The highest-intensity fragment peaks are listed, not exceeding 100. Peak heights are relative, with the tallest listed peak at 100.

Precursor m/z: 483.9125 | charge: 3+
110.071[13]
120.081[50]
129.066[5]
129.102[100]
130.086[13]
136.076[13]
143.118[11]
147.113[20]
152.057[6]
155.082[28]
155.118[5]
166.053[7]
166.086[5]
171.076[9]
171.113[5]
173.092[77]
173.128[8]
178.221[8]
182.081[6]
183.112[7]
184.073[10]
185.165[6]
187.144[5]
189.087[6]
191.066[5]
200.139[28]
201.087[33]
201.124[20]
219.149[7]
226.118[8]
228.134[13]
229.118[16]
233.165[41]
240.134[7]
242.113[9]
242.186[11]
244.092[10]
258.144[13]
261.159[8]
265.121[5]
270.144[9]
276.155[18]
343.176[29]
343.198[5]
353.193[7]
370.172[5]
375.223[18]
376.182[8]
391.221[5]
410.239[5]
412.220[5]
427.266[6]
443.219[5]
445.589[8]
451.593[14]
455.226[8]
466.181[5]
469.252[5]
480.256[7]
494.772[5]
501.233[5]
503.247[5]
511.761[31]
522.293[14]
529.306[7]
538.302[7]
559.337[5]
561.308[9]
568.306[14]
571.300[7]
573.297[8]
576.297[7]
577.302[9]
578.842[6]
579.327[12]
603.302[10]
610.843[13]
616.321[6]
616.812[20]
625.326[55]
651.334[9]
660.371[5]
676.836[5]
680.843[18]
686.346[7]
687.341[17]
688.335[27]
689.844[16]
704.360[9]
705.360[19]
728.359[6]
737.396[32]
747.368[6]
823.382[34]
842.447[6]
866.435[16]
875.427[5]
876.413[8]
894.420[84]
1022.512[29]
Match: AENLKAGDEFVEK
Probability: 99%
Modifications: none
Elemental formula: C63H100N16O23
Error: +0.7 ppm
Intensity explained: 56%
Backbone bonds with an ion: 11 of 12
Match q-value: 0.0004
Neutral mass: 1448.716 Da
Residues whose order the peaks leave open: G7-D8
Peak assignments: 120.081: imm(F), 129.066: internal AG, 129.102: y1-H2O+, 130.086: y1-NH3+, 147.113: y1+, 173.092: a2+, 200.139: internal KA, 201.087: b2+, 201.124: internal VE-CO, 228.134: internal NL, 229.118: internal VE, 242.186: internal LK, 244.092: internal EN, 258.144: y2-H2O+, 270.144: b5-NH3++, 276.155: y2+, 375.223: y3+, 427.266: internal NLKA, 503.247: y9-NH3++, 511.761: y9++, 522.293: y4+, 538.302: b5-H2O+, 568.306: y10++, 616.321: y11-H2O++, 616.812: y11-NH3++, 625.326: y11++, 651.334: y5+, 680.843: y12-H2O++, 689.844: y12++, 823.382: y7+, 876.413: y8-H2O+, 894.420: y8+, 1022.512: y9+

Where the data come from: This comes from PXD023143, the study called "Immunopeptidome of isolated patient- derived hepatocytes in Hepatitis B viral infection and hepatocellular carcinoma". The sample was obtained from Homo sapiens. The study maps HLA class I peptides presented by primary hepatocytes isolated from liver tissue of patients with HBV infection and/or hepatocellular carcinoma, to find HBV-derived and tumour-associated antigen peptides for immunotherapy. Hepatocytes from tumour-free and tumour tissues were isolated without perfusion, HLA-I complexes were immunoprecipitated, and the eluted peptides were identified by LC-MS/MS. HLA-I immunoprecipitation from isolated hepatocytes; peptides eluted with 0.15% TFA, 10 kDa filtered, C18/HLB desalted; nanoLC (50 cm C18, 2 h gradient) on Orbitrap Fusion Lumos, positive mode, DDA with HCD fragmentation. Recorded for this sample: extract: HLA-I bound peptides (immunoprecipitation). The spectra come from peptides that were not subjected to protease digestion. Acquisition: HCD on Orbitrap Fusion Lumos.